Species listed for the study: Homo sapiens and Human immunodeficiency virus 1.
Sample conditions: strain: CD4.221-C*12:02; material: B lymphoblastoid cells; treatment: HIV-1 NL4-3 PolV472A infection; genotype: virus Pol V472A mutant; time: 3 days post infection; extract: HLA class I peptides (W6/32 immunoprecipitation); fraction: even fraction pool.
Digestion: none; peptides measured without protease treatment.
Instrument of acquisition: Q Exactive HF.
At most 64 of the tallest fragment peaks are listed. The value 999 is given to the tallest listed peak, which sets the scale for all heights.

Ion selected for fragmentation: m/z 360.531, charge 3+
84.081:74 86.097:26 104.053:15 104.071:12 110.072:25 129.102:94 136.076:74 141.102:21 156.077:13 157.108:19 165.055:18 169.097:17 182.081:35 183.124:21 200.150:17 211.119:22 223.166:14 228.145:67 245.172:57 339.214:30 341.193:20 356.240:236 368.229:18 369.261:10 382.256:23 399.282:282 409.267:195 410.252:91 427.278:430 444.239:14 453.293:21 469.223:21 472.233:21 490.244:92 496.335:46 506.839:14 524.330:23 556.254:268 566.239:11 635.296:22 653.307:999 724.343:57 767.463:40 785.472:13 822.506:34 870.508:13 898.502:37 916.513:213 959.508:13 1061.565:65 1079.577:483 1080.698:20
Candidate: RAKAPSRMY, probability 0.99
PTMs: none | Formula: C46H78N16O12S | Calculated monoisotopic mass: 1078.5706 Da | Explained intensity: 81% | Bonds covered: 7 of 8 | Species: Homo sapiens | Observed mass: 1078.571 Da
Fragment matches:
imm K-NH3: 84.081
imm M: 104.053
imm Y: 136.076
int. AP-CO: 141.102
int. AP: 169.097
y1: 182.081
a2: 200.150
b2-NH3: 211.119
b2: 228.145
b3-NH3: 339.214
int. PSR: 341.193
b3: 356.240
int. AKAP: 368.229
a4: 399.282
b4-H2O: 409.267
b4-NH3: 410.252
b4: 427.278
y3: 469.223
int. PSRM: 472.233
a5: 496.335
b5: 524.330
y4: 556.254
y5-H2O: 635.296
y5: 653.307
y6: 724.343
b7: 767.463
a8: 870.508
b8: 898.502
prec: 1079.577